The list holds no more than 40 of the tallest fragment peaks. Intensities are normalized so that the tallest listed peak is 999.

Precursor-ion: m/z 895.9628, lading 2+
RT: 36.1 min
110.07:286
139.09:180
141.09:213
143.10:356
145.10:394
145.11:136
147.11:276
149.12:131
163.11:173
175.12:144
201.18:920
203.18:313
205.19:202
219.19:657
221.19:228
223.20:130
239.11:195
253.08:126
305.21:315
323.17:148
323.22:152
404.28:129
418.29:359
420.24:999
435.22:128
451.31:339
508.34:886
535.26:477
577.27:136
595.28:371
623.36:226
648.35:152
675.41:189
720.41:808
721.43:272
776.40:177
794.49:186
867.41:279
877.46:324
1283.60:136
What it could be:
1) [iTRAQ8plex]-N[Deamidated]DIQMNFN[Deamidated]GK[iTRAQ8plex] | 99%
Elemental formula: C63[13C]14H123N19[15N]2O25S
Explained intensity: 29%
Bond coverage: 7 of 9
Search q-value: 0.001
Order not shown by the fragments: M5-F7
Labelled peaks:
305.21 cleaved tag
420.24 b1
451.31 y1
508.34 y2
535.26 b2
623.36 y3
648.35 b3
776.40 b4

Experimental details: Species: Penaeus vannamei. Experimental condition: material: hepatopancreas; treatment: white spot syndrome virus infection; time: 12 h post infection. Proteins were proteolysed with trypsin. Spectra were acquired on Q Exactive HF.